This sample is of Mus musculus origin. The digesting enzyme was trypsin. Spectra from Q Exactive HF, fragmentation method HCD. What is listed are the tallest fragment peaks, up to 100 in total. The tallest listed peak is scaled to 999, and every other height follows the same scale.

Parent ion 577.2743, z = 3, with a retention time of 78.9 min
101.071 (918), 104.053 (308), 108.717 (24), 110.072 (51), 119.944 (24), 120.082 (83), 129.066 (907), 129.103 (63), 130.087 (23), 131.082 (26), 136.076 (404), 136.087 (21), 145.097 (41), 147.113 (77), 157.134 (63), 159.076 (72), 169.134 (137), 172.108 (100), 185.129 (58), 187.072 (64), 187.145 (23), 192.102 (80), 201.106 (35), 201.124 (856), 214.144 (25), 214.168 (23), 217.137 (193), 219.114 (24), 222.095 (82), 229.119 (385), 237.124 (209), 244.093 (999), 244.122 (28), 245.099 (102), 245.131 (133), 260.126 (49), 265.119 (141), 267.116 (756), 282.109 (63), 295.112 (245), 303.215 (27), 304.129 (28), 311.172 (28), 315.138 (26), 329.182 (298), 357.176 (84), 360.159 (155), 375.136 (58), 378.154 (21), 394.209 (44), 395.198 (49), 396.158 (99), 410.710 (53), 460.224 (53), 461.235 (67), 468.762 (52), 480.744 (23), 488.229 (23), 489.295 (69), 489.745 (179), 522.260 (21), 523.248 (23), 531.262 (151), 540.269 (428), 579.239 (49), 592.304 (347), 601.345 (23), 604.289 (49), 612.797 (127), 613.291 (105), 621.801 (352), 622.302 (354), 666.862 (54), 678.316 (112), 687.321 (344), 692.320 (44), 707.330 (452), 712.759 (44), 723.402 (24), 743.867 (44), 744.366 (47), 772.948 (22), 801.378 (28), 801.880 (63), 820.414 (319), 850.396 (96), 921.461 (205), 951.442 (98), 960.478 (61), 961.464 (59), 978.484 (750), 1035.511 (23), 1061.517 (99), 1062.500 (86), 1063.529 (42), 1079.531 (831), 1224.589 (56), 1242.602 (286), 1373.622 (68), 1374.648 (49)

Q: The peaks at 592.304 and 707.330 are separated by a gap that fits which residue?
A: Gap 115.026: aspartate (D), residue mass 115.027.

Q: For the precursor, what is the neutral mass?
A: 1728.801 Da; that is (m/z − 1.00728) times 3.

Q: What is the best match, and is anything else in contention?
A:
1. GADIMYTGTLDCWRK 99%

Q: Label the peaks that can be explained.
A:
- 147.113: y1
- 303.215: y2
- 489.295: y3
- 592.304: y4
- 707.330: y5
- 820.414: y6
- 410.710: y6 2+
- 921.461: y7
- 461.235: y7 2+
- 978.484: y8
- 489.745: y8 2+
- 1079.531: y9
- 540.269: y9 2+
- 1242.602: y10
- 621.801: y10 2+
- 687.321: y11 2+
- 743.867: y12 2+
- 801.378: y13 2+
- 129.066: b2
- 244.093: b3
- 357.176: b4
- 129.103: y1-H2O
- 130.087: y1-NH3
- 960.478: y8-H2O
- 961.464: y8-NH3
- 480.744: y8-H2O 2+
- 1061.517: y9-H2O
- 1062.500: y9-NH3
- 531.262: y9-H2O 2+
- 1224.589: y10-H2O
- 612.797: y10-H2O 2+
- 613.291: y10-NH3 2+
- 678.316: y11-H2O 2+
- 101.071: a2
- 329.182: a4
- 131.082: int(TG-CO)
- 159.076: int(TG)
- 187.072: int(AD)
- 201.124: int(DI-CO)
- 217.137: int(IM-CO)
- 229.119: int(DI)
- 237.124: int(YT-CO)
- 245.131: int(IM)
- 260.126: int(TGT)
- 265.119: int(YT)
- 267.116: int(MY-CO)
- 295.112: int(MY)
- 360.159: int(DIM)
- 396.158: int(MYT)
- 104.053: immonium M
- 136.076: immonium Y
- 622.302: y10 2+ isotope
- 744.366: y12 2+ isotope

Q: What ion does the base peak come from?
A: The peak at m/z 244.093 belongs to b3, i.e. the first 3 residues (GAD), charge 1+.

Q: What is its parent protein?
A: ADP/ATP translocase 1 (Slc25a4, P48962), residues 246 to 260.

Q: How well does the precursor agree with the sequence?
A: The theoretical value, m/z 577.2727, yields a relative error of +2.7 ppm.

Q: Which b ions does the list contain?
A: b2, b3 and b4.